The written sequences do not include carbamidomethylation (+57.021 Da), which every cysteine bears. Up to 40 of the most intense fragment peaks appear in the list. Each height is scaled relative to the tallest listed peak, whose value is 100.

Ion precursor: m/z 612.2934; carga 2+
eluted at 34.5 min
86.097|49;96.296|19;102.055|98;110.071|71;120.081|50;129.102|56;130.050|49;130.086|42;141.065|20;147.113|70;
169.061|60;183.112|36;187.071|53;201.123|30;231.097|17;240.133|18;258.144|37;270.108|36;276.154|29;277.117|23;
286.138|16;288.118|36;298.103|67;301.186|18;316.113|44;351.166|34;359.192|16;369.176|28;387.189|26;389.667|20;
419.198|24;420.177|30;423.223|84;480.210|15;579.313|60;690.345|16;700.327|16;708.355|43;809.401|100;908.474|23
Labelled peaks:
| m/z | ion |
|---|---|
| 147.113 | y1 +K |
| 276.154 | y2 +E |
| 423.223 | y3 +F |
| 579.313 | y5 +GV |
| 708.355 | y6 +E |
| 809.401 | y7 +T |
| 908.474 | y8 +V |
| 187.071 | b2 +EG |
| 316.113 | b3 +E |
| 129.102 | y1-H2O |
| 130.086 | y1-NH3 |
| 258.144 | y2-H2O |
| 690.345 | y6-H2O |
| 169.061 | b2-H2O |
| 298.103 | b3-H2O |
| 102.055 | a1 |
| 288.118 | a3 |
| 183.112 | int(VT-H2O) |
| 201.123 | int(VT) |
| 231.097 | int(TE) |
| 277.117 | int(FE) |
| 286.138 | int(GEV) |
| 387.189 | int(GEVT) |
| 120.081 | immonium F |
Top candidate: EGEVTEGVFEK (0.99)
Modifications: none | Formula: C53H82N12O21 | Calculated mass: 1222.5717 Da | Precursor neutral mass: 1222.572 Da | Residues the ladder does not order: E1-G2, G7-V8

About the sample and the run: Sample from Escherichia coli. Protease for the digest: trypsin. Precursors were fragmented using HCD; instrument: Q Exactive.